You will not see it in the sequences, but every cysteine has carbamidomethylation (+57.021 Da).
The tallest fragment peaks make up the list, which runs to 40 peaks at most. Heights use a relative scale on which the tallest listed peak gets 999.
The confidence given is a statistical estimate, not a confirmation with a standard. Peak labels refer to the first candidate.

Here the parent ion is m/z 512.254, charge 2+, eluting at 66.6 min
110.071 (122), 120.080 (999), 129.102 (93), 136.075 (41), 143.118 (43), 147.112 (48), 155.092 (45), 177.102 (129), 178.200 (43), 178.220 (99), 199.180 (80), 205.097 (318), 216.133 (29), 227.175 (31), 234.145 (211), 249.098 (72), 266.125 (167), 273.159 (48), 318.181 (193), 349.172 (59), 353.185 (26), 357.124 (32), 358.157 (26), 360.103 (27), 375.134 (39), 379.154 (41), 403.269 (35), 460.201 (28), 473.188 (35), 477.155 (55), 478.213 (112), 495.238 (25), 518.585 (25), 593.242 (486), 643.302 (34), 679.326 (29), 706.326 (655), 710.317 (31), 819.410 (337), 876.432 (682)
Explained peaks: 147.112 y1 +K, 234.145 y2 +S, 349.172 y3 +D, 478.213 y4 +E, 593.242 y5 +D, 706.326 y6 +L, 819.410 y7 +L, 876.432 y8 +G, 205.097 b2 +FG, 318.181 b3 +L, 129.102 y1-H2O, 216.133 y2-H2O, 460.201 y4-H2O, 177.102 a2, 199.180 int. LL-CO, 227.175 int. LL, 360.103 int. DED, 473.188 int. LDED, 120.080 immonium F
First choice: FGLLDEDSK [very strong, 99%]
Monoisotopic mass: 1022.4920 Da
Share of listed intensity explained: 81%
From protein: Uncharacterized protein (LOC721200, A0A1D5Q2R8)
Measured neutral mass: 1022.493 Da
Residues the ladder does not order: none

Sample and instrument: organism=Macaca mulatta. Sample details: material: depleted plasma; health: cortical injury of primary motor cortex; time: 14 days after injury (before second infusion). The proteins had been digested by trypsin. The mass spectrometer used was Orbitrap Fusion Lumos, with HCD as the fragmentation method.